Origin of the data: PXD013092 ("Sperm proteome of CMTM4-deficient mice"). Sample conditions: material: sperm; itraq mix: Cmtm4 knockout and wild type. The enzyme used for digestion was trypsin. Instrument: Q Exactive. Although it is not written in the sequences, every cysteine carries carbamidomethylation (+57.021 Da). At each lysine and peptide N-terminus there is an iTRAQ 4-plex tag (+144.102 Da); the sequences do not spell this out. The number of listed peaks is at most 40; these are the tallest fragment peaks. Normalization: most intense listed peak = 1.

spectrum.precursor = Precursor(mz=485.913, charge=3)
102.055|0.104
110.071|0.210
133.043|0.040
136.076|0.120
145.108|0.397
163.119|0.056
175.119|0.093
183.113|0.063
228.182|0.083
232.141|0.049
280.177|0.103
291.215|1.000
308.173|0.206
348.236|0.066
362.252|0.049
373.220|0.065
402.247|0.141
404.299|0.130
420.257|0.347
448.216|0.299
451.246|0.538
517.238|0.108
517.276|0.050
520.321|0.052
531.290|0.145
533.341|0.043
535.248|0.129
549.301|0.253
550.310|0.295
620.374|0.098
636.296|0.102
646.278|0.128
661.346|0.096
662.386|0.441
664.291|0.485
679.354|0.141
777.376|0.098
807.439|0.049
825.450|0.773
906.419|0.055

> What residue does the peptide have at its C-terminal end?
Lysine, symbol K.

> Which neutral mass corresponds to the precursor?
The value is 1454.717 Da, the product of (m/z − 1.00728) and 3.

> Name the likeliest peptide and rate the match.
STDSEIEVCK [99%]

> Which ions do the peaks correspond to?
imm E 102.055, imm C(cam) 133.043, whole tag 145.108, b1 232.141, y1 291.215, b3 448.216, y2 451.246, b4-H2O 517.238, b4 535.248, y3 550.310, a5 636.296, b5-H2O 646.278, y4-H2O 661.346, b5 664.291, y4 679.354, b6 777.376, b7 906.419

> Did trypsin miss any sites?
The peptide contains none.

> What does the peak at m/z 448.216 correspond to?
The ion b3 gives the peak at m/z 448.216; it corresponds to the first 3 residues (STD), charge 1+.